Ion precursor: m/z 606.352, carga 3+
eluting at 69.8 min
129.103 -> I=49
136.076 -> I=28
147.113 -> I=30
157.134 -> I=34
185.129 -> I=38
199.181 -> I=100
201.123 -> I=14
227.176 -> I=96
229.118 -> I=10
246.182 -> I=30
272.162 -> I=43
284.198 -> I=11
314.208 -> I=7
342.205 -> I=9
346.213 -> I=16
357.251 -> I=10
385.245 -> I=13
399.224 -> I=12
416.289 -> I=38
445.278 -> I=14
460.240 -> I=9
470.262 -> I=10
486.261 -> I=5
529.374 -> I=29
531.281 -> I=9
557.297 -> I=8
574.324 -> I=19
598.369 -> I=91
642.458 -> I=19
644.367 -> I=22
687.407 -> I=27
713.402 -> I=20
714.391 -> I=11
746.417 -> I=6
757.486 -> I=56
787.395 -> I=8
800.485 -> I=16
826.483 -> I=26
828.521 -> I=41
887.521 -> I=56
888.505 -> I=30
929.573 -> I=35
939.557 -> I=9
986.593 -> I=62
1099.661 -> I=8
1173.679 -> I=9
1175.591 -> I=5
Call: IATKETPFTADLIGIVK
Est. probability: 99%
Molecular formula: C84H141N19O25
Monoisotopic mass: 1816.0346 Da
Cleavages seen: 11 of 16
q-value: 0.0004
Protein: Replication protein A1, small (PF3D7_0904800, Q8I3A1)
Residues: 132-148
Organism: Plasmodium falciparum
Observed mass: 1816.034 Da
Order taken from the database: I1-A2, T3-E5, P7-F8, G14-I15
Assignments:
- 757.486: y7
- 129.103: y1-H2O
- 272.162: b5++
- 828.521: y8
- 416.289: y4
- 185.129: b2
- 929.573: y9
- 157.134: a2
- 246.182: y2
- 147.113: y1
- 529.374: y5
- 644.367: b6
- 642.458: y6
- 399.224: internal DLIG
- 284.198: internal LIG
- 460.240: internal TKET
- 342.205: internal DLI
- 1173.679: y11
- 1175.591: b11
- 486.261: b9-H2O++

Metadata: Material from Plasmodium falciparum 3D7 was analysed. The sample: strain: 3D7. Cleaved with trypsin. Measured on Q Exactive HF-X (HCD).